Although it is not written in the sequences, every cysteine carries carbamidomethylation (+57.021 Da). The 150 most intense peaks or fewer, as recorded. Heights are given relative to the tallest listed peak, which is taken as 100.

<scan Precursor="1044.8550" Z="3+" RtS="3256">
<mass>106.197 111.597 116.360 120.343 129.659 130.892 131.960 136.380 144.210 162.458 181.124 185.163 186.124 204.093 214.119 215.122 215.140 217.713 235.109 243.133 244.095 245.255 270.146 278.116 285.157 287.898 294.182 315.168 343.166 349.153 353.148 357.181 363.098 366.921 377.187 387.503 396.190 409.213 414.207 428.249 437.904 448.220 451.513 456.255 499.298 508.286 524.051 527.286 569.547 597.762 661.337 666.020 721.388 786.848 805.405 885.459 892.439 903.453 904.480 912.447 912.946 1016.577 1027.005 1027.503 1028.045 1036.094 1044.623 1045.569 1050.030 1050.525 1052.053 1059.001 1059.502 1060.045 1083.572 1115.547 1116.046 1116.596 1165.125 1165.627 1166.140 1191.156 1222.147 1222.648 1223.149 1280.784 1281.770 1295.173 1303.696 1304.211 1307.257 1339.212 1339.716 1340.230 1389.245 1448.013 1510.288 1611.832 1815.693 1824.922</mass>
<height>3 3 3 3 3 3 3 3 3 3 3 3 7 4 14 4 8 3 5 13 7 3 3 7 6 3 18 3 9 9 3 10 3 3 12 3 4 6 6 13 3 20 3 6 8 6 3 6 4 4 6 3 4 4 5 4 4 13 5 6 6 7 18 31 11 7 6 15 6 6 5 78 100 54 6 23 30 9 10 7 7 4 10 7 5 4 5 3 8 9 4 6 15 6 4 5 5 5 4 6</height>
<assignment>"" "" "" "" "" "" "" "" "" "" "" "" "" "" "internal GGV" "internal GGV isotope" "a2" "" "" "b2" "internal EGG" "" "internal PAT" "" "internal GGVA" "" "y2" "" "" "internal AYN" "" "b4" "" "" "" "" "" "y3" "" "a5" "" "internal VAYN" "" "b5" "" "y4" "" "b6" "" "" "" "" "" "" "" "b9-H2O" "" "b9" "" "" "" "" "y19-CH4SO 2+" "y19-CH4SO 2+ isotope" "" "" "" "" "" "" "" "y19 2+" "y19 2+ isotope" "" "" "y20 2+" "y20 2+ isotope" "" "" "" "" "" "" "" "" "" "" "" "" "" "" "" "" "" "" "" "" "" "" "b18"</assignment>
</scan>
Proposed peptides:
  LEGGVAYNVIPATM(ox)SASFDFRVAPDVDFK - 90%
Molecular formula: C142H214N34O44S
Precursor error: +5.0 ppm
Bonds covered: 10 of 28
From protein: Aminoacylase-1 (ACY1, Q03154)
Location: 256-284
Species: Homo sapiens
Observed mass: 3131.543 Da
Order not shown by the fragments: L1-E2, Y7-V9, P11-F18, D19-D25, F28-K29

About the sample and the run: organism=Homo sapiens. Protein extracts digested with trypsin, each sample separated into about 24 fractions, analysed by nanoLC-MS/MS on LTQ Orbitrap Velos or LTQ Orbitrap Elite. Digest: trypsin. The experiment used HCD for fragmentation.